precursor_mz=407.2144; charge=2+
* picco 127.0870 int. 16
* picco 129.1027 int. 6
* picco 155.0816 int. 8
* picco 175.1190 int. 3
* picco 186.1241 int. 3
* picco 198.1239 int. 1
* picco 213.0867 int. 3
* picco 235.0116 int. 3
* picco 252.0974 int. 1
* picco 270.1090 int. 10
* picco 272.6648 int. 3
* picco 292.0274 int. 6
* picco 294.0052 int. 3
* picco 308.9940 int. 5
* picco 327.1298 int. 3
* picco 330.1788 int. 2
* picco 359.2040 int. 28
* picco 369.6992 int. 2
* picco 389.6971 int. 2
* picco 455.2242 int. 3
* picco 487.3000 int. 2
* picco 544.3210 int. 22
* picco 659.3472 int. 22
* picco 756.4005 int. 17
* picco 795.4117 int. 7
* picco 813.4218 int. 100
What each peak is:
mz,ion
127.0870,a2
155.0816,b2
175.1190,y1
186.1241,internal GK
213.0867,internal PD
252.0974,b3-H2O
270.1090,b3
272.6648,y5²⁺
327.1298,b4
330.1788,y6²⁺
359.2040,y3
369.6992,y7-H2O²⁺
455.2242,b5
487.3000,y4
544.3210,y5
659.3472,y6
756.4005,y7
813.4218,parent
Assignment: GPDGKPSR (near certain)
Formula: C33H56N12O12
Cleavages seen: 6 of 7
Organism: Escherichia coli
Measured neutral mass: 812.414 Da
Termini: one end was not made by the enzyme
Stretches of unproven order: P6-S7

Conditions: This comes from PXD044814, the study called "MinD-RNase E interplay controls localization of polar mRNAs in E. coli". Species: Escherichia coli. Recorded for this sample: strain: chi1488 (minicell-producing); material: minicells (cell poles); extract: anti-GFP pull-down of MS2-GFP-bound RNA, on-bead tryptic digest. The sample was digested using trypsin. Run on Q Exactive Plus. Charge deconvolution was applied to those fragments whose charge was readable.